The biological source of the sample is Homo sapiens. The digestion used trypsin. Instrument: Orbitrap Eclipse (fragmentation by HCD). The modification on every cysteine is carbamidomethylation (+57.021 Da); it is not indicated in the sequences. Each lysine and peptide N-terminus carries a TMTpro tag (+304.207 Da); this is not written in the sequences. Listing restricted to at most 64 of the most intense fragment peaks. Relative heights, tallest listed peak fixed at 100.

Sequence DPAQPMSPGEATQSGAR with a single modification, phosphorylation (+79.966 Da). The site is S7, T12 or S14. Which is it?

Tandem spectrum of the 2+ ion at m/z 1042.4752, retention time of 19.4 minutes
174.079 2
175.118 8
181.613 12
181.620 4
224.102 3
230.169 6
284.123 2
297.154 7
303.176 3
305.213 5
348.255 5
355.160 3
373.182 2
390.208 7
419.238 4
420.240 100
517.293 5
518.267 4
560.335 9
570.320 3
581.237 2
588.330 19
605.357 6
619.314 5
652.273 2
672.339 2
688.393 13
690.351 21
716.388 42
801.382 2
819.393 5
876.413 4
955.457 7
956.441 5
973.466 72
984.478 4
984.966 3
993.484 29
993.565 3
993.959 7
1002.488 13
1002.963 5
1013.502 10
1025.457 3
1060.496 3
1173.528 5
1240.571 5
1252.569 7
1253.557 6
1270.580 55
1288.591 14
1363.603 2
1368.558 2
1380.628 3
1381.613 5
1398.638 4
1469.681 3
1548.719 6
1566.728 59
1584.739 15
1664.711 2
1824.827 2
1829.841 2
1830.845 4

Localized to S7: DPAQPMS(ph)PGEATQSGAR. When tested against y6 at 619.314, y7 at 690.351 and y10 at 973.466, the placement at S7 holds and the placement at T12 does not. Modification at S7 explains y4 at 390.208, y7 at 690.351 and y10 at 973.466; modification at S14 does not.

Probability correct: 0.99
What each peak is: 175.118 [y1]; 284.123 [internal-PGE]; 297.154 [internal-PAQ]; 303.176 [y3]; 305.213 [tag ion]; 355.160 [internal-PGEA]; 373.182 [y4-17]; 390.208 [y4]; 420.240 [b1]; 517.293 [b2]; 518.267 [y5]; 560.335 [a3]; 570.320 [b3-18]; 588.330 [b3]; 619.314 [y6]; 672.339 [y7-18]; 688.393 [a4]; 690.351 [y7]; 716.388 [b4]; 801.382 [y8-18]; 819.393 [y8]; 876.413 [y9]; 955.457 [y10-18]; 956.441 [y10-17]; 973.466 [y10]; 993.484 [prec-98(2+)]; 1013.502 [b7-98]; 1173.528 [y12-98]; 1270.580 [y13-98]; 1368.558 [y13]; 1398.638 [y14-98]; 1469.681 [y15-98]; 1566.728 [y16-98]; 1664.711 [y16]